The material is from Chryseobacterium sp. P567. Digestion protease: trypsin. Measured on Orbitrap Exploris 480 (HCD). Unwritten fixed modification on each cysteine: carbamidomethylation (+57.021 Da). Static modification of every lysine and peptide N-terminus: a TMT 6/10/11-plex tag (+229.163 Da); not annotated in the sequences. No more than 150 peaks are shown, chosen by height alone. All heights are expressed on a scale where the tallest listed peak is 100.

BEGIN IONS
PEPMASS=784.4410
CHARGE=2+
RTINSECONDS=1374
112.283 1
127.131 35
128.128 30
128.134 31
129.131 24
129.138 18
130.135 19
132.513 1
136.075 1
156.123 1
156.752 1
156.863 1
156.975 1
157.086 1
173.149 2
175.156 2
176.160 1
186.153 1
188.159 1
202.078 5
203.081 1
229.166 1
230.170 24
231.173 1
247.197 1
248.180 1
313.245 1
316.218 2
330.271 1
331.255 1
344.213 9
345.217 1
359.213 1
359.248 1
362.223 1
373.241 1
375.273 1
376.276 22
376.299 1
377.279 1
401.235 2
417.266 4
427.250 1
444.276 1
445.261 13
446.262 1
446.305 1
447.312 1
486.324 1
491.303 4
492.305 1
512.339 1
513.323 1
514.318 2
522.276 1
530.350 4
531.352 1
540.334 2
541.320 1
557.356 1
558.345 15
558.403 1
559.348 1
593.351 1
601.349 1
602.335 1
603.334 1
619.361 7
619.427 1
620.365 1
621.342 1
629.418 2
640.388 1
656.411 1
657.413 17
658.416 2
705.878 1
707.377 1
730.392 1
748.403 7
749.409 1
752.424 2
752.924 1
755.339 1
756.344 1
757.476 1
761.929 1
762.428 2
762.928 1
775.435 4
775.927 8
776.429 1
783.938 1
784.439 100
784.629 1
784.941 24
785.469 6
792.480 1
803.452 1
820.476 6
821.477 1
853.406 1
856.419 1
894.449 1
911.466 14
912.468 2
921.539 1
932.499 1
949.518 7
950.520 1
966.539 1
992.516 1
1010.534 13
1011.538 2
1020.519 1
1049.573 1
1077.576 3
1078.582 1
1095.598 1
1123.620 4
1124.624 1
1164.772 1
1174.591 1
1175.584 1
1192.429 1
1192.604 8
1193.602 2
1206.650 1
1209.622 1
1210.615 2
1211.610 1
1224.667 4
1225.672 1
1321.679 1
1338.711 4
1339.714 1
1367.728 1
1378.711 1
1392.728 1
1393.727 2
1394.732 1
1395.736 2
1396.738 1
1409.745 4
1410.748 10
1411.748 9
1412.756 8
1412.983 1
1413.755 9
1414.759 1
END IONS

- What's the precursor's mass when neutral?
  The value is 1566.867 Da, the product of (m/z − 1.00728) and 2.

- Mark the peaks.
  {"784.439": "precursor^2+", "127.131": "reporter", "128.134": "reporter", "128.128": "reporter", "129.131": "reporter", "784.941": "precursor^2+ 13C", "230.170": "intact tag", "376.276": "y1", "130.135": "reporter", "129.138": "reporter", "657.413": "b4", "558.345": "b3", "911.466": "y5", "445.261": "b2", "1010.534": "y6", "344.213": "b1", "1192.604": "b8", "775.927": "precursor-17^2+", "619.361": "y3", "748.403": "y4", "949.518": "b6", "820.476": "b5", "1123.620": "y7", "530.350": "a3", "417.266": "a2", "491.303": "y2", "1224.667": "y8", "775.435": "precursor-18^2+", "1077.576": "b7", "316.218": "a1", "912.468": "y5 13C", "1193.602": "b8 13C", "1011.538": "y6 13C", "540.334": "b3-18", "658.416": "b4 13C", "629.418": "a4", "559.348": "b3 13C", "776.429": "precursor-17^2+ 13C", "792.480": "a5", "427.250": "b2-18", "950.520": "b6 13C", "1225.672": "y8 13C", "602.335": "y3-17", "730.392": "y4-18", "821.477": "b5 13C", "377.279": "y1 13C", "1124.624": "y7 13C", "620.365": "y3 13C", "136.075": "imm(Y)", "749.409": "y4 13C", "1175.584": "b8-17", "446.262": "b2 13C", "231.173": "intact tag 13C", "601.349": "y3-18", "541.320": "b3-17", "640.388": "b4-17", "531.352": "a3 13C", "345.217": "b1 13C", "1174.591": "b8-18", "1206.650": "y8-18", "1078.582": "b7 13C", "359.248": "y1-17", "932.499": "b6-17", "803.452": "b5-17", "492.305": "y2 13C", "603.334": "y3-17 13C", "992.516": "y6-18"}

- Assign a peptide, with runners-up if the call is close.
  1. NTIVYEQDK	confident

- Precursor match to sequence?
  Theory gives m/z 784.4402; the error is then +1.0 ppm.

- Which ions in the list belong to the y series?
  y1, y2, y3, y4, y5, y6, y7 and y8.